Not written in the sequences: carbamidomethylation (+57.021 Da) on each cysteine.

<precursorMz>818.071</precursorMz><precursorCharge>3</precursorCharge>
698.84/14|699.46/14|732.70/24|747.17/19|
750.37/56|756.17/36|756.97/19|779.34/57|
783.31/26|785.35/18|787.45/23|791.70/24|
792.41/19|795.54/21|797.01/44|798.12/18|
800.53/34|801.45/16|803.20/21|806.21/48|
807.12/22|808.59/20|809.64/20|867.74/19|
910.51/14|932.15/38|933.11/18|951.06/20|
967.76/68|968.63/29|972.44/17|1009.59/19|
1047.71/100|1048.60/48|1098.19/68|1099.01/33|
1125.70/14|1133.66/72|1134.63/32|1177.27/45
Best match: VSATCAEQLLQEIVSNDDFKGK
Estimated probability: 99%
Competing matches: none
Calculated mass: 2451.1952 Da
Intensity explained: 44%
Backbone bonds with an ion: 10 of 21
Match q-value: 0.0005
Order taken from the database: Q8-L9, L10-I13, S15-K22
Peak labels:
698.84/14 y18^3|699.46/14 ?|732.70/24 y19^3|747.17/19 y13^2|
750.37/56 ?|756.17/36 y20^3|756.97/19 ?|779.34/57 ?|
783.31/26 ?|785.35/18 y21^3|787.45/23 ?|791.70/24 ?|
792.41/19 ?|795.54/21 ?|797.01/44 ?|798.12/18 ?|
800.53/34 ?|801.45/16 ?|803.20/21 ?|806.21/48 ?|
807.12/22 ?|808.59/20 ?|809.64/20 ?|867.74/19 y15^2|
910.51/14 y8|932.15/38 y16^2|933.11/18 ?|951.06/20 ?|
967.76/68 y17^2|968.63/29 ?|972.44/17 ?|1009.59/19 y9|
1047.71/100 y18^2|1048.60/48 ?|1098.19/68 y19^2|1099.01/33 ?|
1125.70/14 ?|1133.66/72 y20^2|1134.63/32 ?|1177.27/45 y21^2

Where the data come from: The sample derives from Magallana gigas. The sample: material: gill mitochondria; extract: phosphoprotein-enriched mitochondrial proteins. Proteolysis: trypsin. Fragment tolerance: 0.5 m/z.